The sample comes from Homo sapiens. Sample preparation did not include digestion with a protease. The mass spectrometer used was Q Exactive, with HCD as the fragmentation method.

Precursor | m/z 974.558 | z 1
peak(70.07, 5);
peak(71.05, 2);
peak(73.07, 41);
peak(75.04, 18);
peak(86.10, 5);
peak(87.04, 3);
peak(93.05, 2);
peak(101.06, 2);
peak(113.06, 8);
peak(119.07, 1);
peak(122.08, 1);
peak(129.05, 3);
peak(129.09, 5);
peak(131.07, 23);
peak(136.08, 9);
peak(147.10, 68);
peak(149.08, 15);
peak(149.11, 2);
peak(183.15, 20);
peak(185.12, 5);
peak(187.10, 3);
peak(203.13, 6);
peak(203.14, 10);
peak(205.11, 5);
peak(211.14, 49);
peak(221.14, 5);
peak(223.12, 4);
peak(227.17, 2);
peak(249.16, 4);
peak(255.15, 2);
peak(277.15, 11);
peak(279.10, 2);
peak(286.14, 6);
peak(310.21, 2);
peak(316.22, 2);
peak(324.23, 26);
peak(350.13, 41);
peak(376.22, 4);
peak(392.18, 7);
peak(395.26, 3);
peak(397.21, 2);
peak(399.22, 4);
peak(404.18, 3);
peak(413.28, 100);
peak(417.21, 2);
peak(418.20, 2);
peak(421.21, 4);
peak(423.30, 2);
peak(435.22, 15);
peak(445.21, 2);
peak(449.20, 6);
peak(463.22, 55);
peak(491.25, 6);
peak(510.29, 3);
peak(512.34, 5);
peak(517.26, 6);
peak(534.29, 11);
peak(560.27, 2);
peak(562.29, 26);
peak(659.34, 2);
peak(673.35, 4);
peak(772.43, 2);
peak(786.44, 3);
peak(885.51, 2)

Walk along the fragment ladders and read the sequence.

Neutral mass 973.551 Da (precursor m/z 974.558, 1+).

y-ion series, C-terminus onward, starting at 19.018 (water plus a proton):
y2 203.14: +184.12 = a gap that could be A + L/I
y3 316.22: +113.08 = L/I
y4 413.28: +97.06 = P
y5 512.34: +99.06 = V
Last y -> MH+ (whole peptide): 462.22 = a gap (residues unknown)

b series from the N-terminal end, starting value H+ (1.007):
b? 350.13: +349.12 = a gap that could be W + Y
b? 463.22: +113.09 = L/I
b? 562.29: +99.07 = V
b? 659.34: +97.05 = P
b? 772.43: +113.09 = L/I
b? 885.51: +113.08 = L/I
Gap between the last b ion and the whole peptide (MH+, less water): 71.04 = A

Putting the steps together: <349.12>LVPLLA. This is not a full sequence. L = Leu or Ile.

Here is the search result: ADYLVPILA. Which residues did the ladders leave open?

349.12: ADY, 349.127 by calculation
The whole peptide comes to 973.548 Da, against 973.551 measured.

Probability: 0.99
Ions assigned:
- 70.07: P immonium
- 86.10: L/I immonium
- 136.08: Y immonium
- 203.14: y2
- 310.21: int. LVP
- 316.22: y3
- 324.23: int. PIL
- 350.13: b3
- 376.22: int. YLV
- 392.18: int. DYL
- 395.26: y4-H2O
- 413.28: y4
- 423.30: int. LVPI
- 435.22: a4
- 445.21: b4-H2O
- 463.22: b4
- 491.25: int. DYLV
- 512.34: y5
- 534.29: a5
- 562.29: b5
- 659.34: b6
- 772.43: b7
- 885.51: b8